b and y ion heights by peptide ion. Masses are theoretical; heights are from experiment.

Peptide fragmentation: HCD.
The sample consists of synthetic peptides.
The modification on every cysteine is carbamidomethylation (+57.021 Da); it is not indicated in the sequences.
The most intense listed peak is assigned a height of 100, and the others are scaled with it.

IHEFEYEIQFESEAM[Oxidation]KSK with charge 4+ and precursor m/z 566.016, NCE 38
<147.113, 27> [y1]
<234.145, 24> [y2]
<251.150, 88> [b2]
<290.660, 4> [y5++]
<362.240, 24> [y3]
<380.193, 100> [b3]
<398.697, 14> [y7++]
<410.187, 2> [b6++]
<463.218, 8> [y8++]
<509.275, 14> [y4]
<527.261, 35> [b4]
<536.753, 22> [y9++]
<580.312, 35> [y5]
<600.782, 10> [y10++]
<656.304, 92> [b5]
<709.355, 14> [y6]
<721.845, 2> [y12++]
<796.387, 53> [y7]
<819.367, 47> [b6]
<925.430, 27> [y8]
<948.410, 43> [b7]
<950.409, 6> [b15++]
<1061.494, 4> [b8]
<1072.498, 25> [y9]
<1074.483, 4> [y17++]
<1200.557, 2> [y10]

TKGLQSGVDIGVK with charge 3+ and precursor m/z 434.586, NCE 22
<147.113, 7> [y1]
<230.150, 9> [b2]
<246.181, 1> [y2]
<264.661, 23> [b5++]
<266.160, 3> [y5++]
<287.171, 2> [b3]
<303.203, 22> [y3]
<308.177, 10> [b6++]
<315.695, 8> [y6++]
<336.687, 7> [b7++]
<344.205, 5> [y7++]
<386.222, 3> [b8++]
<387.721, 15> [y8++]
<400.255, 10> [b4]
<416.287, 23> [y4]
<443.735, 4> [b9++]
<451.751, 5> [y9++]
<528.314, 16> [b5]
<531.314, 100> [y5]
<600.851, 8> [y12++]
<615.346, 6> [b6]
<630.382, 35> [y6]
<672.367, 24> [b7]
<687.404, 47> [y7]
<771.436, 3> [b8]
<774.436, 75> [y8]
<886.463, 4> [b9]

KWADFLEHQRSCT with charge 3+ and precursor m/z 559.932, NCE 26
<120.066, 6> [y1]
<394.677, 17> [y6++]
<501.246, 6> [b4]
<514.253, 6> [b8++]
<589.275, 17> [y9++]
<646.788, 11> [y10++]
<651.288, 17> [y5]
<682.307, 56> [y11++]
<775.346, 100> [y12++]
<788.347, 11> [y6]

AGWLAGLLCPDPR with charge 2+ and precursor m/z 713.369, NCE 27
<175.119, 2> [y1]
<272.172, 100> [y2]
<315.145, 45> [b3]
<428.229, 17> [b4]
<484.251, 13> [y4]
<499.266, 13> [b5]
<556.288, 10> [b6]
<644.282, 34> [y5]
<669.372, 14> [b7]
<757.366, 33> [y6]
<782.456, 9> [b8]
<870.450, 13> [y7]
<927.472, 78> [y8]
<942.487, 7> [b9]
<998.509, 74> [y9]
<1111.593, 17> [y10]
<1154.566, 2> [b11]

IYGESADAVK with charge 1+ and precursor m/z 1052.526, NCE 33
<147.113, 37> [y1]
<246.181, 26> [y2]
<277.155, 39> [b2]
<317.218, 81> [y3]
<334.176, 32> [b3]
<432.245, 86> [y4]
<463.219, 34> [b4]
<503.282, 55> [y5]
<550.251, 11> [b5]
<590.314, 100> [y6]
<621.288, 25> [b6]
<719.357, 17> [y7]
<736.315, 73> [b7]
<776.378, 93> [y8]
<807.352, 61> [b8]
<906.420, 24> [b9]
<939.442, 54> [y9]

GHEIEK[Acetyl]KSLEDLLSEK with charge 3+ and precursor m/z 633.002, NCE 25
<147.113, 9> [y1]
<195.088, 55> [b2]
<276.155, 4> [y2]
<324.130, 27> [b3]
<363.187, 12> [y3]
<368.685, 2> [b6++]
<432.732, 8> [b7++]
<437.214, 9> [b4]
<476.248, 16> [b8++]
<517.274, 2> [y9++]
<532.790, 15> [b9++]
<566.257, 16> [b5]
<581.322, 8> [y10++]
<589.356, 12> [y5]
<597.312, 11> [b10++]
<654.825, 18> [b11++]
<666.374, 35> [y11++]
<704.383, 11> [y6]
<711.367, 10> [b12++]
<730.896, 16> [y12++]
<736.362, 24> [b6]
<767.909, 8> [b13++]
<787.438, 44> [y13++]
<811.425, 3> [b14++]
<833.425, 24> [y7]
<851.959, 100> [y14++]
<864.457, 6> [b7]
<875.947, 4> [b15++]
<946.509, 11> [y8]
<1033.541, 24> [y9]
<1161.636, 3> [y10]